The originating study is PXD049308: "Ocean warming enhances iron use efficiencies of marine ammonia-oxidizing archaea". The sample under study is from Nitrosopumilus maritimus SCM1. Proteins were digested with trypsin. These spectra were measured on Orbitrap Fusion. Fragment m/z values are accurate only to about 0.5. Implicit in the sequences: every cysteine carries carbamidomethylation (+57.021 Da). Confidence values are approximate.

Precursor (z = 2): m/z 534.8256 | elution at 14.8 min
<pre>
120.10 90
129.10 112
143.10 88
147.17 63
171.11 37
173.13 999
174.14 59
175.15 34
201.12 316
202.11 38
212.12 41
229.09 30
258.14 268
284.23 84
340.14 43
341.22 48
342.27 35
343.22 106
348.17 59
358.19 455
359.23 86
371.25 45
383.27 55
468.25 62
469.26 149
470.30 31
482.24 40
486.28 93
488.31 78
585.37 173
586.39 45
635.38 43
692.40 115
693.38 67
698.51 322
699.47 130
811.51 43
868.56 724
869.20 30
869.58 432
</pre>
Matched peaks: y1 at 147.17 | y3 at 358.19 | y4 at 486.28 | y5 at 585.37 | y6 at 698.51 | y7 at 811.51 | y8 at 868.56 | b2 at 201.12 | b3 at 258.14 | b4 at 371.25 | y1-H2O at 129.10 | y3-H2O at 340.14 | y3-NH3 at 341.22 | y4-H2O at 468.25 | y4-NH3 at 469.26 | a2 at 173.13 | a4 at 343.22 | y3 iso1 at 359.23 | y4-NH3 iso1 at 470.30 | y5 iso1 at 586.39 | y6 iso1 at 699.47
Call: TVGIIVQPNK
P(correct): 0.99
Modifications: none
Elemental formula: C48H85N13O14
Calculated monoisotopic mass: 1067.6339 Da
Matched intensity: 75%
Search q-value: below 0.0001
From protein: 2-isopropylmalate synthase (Nmar_1070, A9A4I8)
Order not fixed by the main ion series: T1-V2, P8-N9